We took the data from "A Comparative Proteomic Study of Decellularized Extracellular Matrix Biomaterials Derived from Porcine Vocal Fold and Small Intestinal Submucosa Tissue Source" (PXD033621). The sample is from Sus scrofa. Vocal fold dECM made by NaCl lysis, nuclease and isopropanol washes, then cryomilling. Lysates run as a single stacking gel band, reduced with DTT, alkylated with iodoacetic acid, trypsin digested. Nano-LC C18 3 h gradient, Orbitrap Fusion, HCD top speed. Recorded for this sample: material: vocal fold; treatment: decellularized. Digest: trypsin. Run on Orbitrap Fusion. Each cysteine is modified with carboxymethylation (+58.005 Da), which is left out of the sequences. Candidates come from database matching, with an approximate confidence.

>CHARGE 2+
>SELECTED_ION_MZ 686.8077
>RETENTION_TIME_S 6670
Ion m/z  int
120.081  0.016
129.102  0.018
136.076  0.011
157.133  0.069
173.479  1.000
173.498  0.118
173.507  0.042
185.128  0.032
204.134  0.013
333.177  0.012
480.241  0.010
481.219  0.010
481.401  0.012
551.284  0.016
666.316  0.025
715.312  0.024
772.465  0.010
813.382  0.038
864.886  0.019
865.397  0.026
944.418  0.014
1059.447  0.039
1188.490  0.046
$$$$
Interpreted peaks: 204.13 -> y2; 333.18 -> y3; 480.24 -> y4; 551.28 -> y5; 666.32 -> y6; 813.38 -> y7; 944.42 -> y8; 1059.45 -> y9; 1188.49 -> y10; 185.13 -> b2; 129.10 -> y1-H2O; 157.13 -> a2; 120.08 -> Imm-F
First choice: ALEDMFDAFEGK - near certain
Modifications: none
Backbone bonds with an ion: 9 of 11
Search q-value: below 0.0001